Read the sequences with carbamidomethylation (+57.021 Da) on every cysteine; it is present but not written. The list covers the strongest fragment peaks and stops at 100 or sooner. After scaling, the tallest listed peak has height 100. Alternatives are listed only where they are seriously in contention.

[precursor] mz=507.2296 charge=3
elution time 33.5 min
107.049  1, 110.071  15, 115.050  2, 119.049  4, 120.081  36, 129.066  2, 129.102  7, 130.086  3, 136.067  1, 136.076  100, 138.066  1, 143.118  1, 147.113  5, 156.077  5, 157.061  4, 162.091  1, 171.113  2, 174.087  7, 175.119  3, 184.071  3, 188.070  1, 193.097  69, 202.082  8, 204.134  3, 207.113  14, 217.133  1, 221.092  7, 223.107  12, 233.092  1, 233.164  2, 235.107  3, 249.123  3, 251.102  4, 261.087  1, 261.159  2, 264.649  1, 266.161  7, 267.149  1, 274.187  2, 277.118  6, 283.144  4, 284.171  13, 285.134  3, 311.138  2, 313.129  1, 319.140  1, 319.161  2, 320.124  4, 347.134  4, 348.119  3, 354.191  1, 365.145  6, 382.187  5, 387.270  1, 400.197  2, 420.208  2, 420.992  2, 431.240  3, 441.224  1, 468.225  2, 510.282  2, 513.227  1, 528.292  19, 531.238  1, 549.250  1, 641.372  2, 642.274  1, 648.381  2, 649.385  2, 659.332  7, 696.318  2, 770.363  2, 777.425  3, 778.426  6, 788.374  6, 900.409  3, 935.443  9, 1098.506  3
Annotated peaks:
y1+ +K 147.113
y2+ +H 284.171
y3+ +F 431.240
y4+ +P 528.292
y4++ 264.649
y5+ +M 659.332
y6+ +E 788.374
y7+ +F 935.443
y7++ 468.225
y8+ +Y 1098.506
b2+ +GY 221.092
y1-H2O+ 129.102
y1-NH3+ 130.086
y2-H2O+ 266.161
y4-H2O+ 510.282
y6-H2O+ 770.363
a2+ 193.097
NS-CO internal 174.087
NS-H2O internal 184.071
NS internal 202.082
SY-CO internal 223.107
SY-H2O internal 233.092
FE-CO internal 249.123
SY internal 251.102
EM internal 261.087
FE internal 277.118
YF-CO internal 283.144
FH internal 285.134
YF internal 311.138
YNS-H2O internal 347.134
YNS internal 365.145
PFH internal 382.187
MPFH internal 513.227
H immonium 110.071
F immonium 120.081
Y immonium 136.076
Sequence: GYNSYFEMPFHK (prob. 0.99)
Mods: none; Error: +4.5 ppm; Explained intensity: 79%; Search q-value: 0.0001; Order not fixed by the main ion series: G1-Y2, N3-S4

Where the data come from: The sample comes from Roseburia intestinalis L1-82. The sample: strain: L1-82; genome: PRJNA30005; medium: YCFA with 0.5% glucose; time: mid-exponential phase. Proteolytic enzyme: trypsin. MS/MS on Q Exactive, fragmentation by HCD.